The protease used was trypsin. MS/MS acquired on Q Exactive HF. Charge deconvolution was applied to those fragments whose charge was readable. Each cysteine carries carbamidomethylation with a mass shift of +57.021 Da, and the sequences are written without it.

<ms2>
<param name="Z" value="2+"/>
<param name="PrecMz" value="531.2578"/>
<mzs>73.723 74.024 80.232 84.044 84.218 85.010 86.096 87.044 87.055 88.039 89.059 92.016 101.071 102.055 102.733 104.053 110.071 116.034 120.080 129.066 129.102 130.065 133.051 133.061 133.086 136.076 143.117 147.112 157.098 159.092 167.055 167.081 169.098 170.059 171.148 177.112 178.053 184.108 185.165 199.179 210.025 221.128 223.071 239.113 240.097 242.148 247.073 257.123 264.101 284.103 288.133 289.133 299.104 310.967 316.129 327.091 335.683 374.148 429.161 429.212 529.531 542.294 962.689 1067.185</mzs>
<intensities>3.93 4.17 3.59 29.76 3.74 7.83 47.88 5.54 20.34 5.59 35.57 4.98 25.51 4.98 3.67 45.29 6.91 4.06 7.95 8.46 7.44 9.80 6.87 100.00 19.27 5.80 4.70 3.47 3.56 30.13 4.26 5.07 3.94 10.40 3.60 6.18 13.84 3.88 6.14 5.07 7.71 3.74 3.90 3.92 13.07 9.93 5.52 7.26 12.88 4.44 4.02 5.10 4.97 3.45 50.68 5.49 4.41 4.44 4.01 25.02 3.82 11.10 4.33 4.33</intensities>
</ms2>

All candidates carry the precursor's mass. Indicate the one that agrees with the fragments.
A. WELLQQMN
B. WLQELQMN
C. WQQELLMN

A, sequence WELLQQMN. Matches among the b and y ions: 5 for A, 2 for B and 2 for C.

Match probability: 0.98
Peaks accounted for:
84.044  Imm-E-18
86.096  Imm-L/I
87.055  Imm-N
101.071  Imm-Q
102.055  Imm-E
104.053  Imm-M
116.034  y1-17
133.061  y1
159.092  Imm-W
242.148  int. LQ
247.073  y2-17
257.123  int. QQ
264.101  y2
288.133  a2
316.129  b2
374.148  y3-18
429.212  b3
542.294  b4